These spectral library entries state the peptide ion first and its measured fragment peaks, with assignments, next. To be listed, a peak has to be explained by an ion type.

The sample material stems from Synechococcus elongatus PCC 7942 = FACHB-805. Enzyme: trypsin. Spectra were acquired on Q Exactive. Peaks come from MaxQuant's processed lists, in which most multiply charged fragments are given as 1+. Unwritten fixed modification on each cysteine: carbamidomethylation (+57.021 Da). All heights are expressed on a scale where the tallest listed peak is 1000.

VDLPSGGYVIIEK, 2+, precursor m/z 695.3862
(129.102,217) y1-H2O
(130.086,189) y1-NH3
(136.075,209) Y immonium
(147.113,442) y1
(157.097,324) internal PS-CO
(167.081,38) internal PS-H2O
(183.149,63) internal LP-CO
(185.092,326) internal PS
(187.108,286) a2
(211.144,60) internal LP
(215.102,934) b2
(215.138,57) internal IE-CO
(224.103,70) internal PSG-H2O
(227.175,39) internal II
(242.113,86) internal PSG
(243.133,48) internal IE
(258.145,218) y2-H2O
(276.156,244) y2
(278.113,62) internal GGY
(299.136,81) internal PSGG
(320.160,41) internal GYV
(328.187,130) b3
(377.182,93) internal GGYV
(389.240,265) y3
(462.195,169) internal PSGGY
(502.323,215) y4
(561.266,470) internal PSGGYV
(601.389,68) y5
(821.480,48) y7
(878.494,336) y8
(965.528,760) y9
(1062.582,1000) y10
ID confidence: 0.99

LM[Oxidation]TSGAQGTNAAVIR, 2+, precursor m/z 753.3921
(175.119,356) y1
(261.126,1000) b2
(288.202,168) y2
(344.164,142) b3-H2O
(362.177,104) b3
(801.456,547) y8
(929.517,616) y9
(1057.575,518) y11
(1144.607,457) y12
(1245.646,793) y13
ID confidence: 0.99

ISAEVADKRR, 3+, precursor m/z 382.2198
(112.087,149) R-NH3 immonium
(131.082,557) internal SA-CO
(157.108,68) y1-H2O
(158.092,52) y1-NH3
(159.076,623) internal SA
(173.092,210) internal AE-CO
(173.128,512) a2
(175.119,1000) y1
(183.113,225) b2-H2O
(201.087,278) internal AE
(201.123,362) b2
(229.118,61) internal EV
(230.162,49) y3²⁺
(244.165,73) a3
(279.158,96) y4-NH3²⁺
(285.203,60) internal KR
(288.118,567) internal SAE
(300.155,76) internal AEV
(331.223,43) y2
(387.186,109) internal SAEV
(437.250,39) y7²⁺
(442.286,203) y3-NH3
(459.313,449) y3
(471.270,50) internal ADKR
(472.767,103) y8²⁺
(557.312,199) y4-NH3
(574.337,66) y4
(627.367,73) y5-H2O
(628.351,293) y5-NH3
(645.373,130) y5
(727.423,78) y6-NH3
(1031.556,328) y9
ID confidence: 0.99

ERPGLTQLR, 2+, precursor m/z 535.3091
(112.087,179) R-NH3 immonium
(158.093,152) y1-NH3
(175.119,677) y1
(269.124,730) b2-NH3
(271.177,91) y2-NH3
(286.151,455) b2
(288.203,50) y2
(470.788,40) y8²⁺
(517.310,78) y4
(553.308,45) b5
(654.361,51) b6
(687.413,68) y6
(782.420,117) b7
(784.468,1000) y7
(867.504,113) a8
(895.506,55) b8
(1069.609,817) precursor
ID confidence: 0.99

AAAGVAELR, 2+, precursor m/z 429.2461
(115.087,936) a2
(143.081,1000) b2
(175.119,819) y1
(200.102,107) internal AAG
(214.118,179) b3
(228.134,125) internal AGV
(271.173,210) y2-NH3
(288.203,480) y2
(488.279,704) y4
(587.349,184) y5
(644.372,903) y6
(715.407,791) y7
ID confidence: 0.99